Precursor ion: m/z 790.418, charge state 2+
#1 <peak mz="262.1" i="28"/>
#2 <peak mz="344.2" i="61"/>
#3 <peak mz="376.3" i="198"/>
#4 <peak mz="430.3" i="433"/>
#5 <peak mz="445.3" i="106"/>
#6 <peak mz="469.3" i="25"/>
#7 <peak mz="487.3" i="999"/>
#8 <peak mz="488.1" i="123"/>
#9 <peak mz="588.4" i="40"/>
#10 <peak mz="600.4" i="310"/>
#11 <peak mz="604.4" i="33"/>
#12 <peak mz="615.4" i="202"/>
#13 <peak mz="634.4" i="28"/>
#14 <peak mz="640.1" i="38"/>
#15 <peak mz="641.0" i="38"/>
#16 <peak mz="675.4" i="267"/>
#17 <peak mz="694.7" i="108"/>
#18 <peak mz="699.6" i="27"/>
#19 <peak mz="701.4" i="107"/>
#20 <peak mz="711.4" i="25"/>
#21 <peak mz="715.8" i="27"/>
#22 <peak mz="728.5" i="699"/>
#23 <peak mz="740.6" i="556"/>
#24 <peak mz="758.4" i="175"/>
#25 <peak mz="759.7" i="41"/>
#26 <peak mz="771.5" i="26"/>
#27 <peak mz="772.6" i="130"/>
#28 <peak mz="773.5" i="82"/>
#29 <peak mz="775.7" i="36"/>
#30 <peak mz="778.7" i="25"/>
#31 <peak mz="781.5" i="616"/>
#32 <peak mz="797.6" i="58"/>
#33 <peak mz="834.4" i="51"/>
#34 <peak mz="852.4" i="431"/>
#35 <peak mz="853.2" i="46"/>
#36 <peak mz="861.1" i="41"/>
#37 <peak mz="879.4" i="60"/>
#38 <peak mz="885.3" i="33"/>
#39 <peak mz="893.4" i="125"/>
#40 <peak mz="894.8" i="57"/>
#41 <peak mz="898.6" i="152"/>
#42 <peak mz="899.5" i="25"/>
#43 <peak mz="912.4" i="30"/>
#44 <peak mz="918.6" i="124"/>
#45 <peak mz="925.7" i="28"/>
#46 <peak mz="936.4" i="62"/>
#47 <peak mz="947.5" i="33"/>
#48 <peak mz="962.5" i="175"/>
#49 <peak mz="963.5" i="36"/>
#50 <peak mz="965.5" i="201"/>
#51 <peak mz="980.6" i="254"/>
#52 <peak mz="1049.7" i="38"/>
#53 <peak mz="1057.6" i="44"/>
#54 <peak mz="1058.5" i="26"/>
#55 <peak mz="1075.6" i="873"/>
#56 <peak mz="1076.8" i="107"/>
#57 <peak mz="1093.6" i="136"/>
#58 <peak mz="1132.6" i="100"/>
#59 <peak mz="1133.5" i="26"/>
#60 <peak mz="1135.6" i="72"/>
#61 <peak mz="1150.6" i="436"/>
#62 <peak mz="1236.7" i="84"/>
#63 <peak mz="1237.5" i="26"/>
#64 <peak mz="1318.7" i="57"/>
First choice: [TMT6plex]-NTGIIC[Trioxidation]TIGPASR (confidence 90%)
PTMs: a TMT 6/10/11-plex tag on the N-terminus and trioxidation on C6
Formula: C62[13C]4H115N18[15N]O23S
Bonds covered: 9 of 12
Organism: Homo sapiens
Precursor neutral mass: 1578.821 Da
Identified fragments: [(262.1, "y2"), (430.3, "y4"), (487.3, "y5"), (600.4, "y6"), (701.4, "y7"), (852.4, "y8"), (965.5, "y9"), (1135.6, "y11"), (1236.7, "y12"), (344.2, "b1"), (445.3, "b2"), (615.4, "b4"), (728.5, "b5"), (879.4, "b6"), (980.6, "b7"), (1093.6, "b8"), (1150.6, "b9"), (1318.7, "b11"), (469.3, "y5-H2O"), (834.4, "y8-H2O"), (947.5, "y9-H2O"), (711.4, "b5-NH3"), (962.5, "b7-H2O"), (1075.6, "b8-H2O"), (1132.6, "b9-H2O"), (781.5, "p-H2O(2+)"), (488.1, "y5 M+1"), (1076.8, "b8-H2O M+1"), (1237.5, "y12 M+1")]

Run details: Sampled organism(s): Homo sapiens. The proteins had been digested by trypsin. Mass spectrometer Orbitrap Fusion Lumos, fragmentation CID. Fragment masses are of low resolution, good to about 0.5 m/z.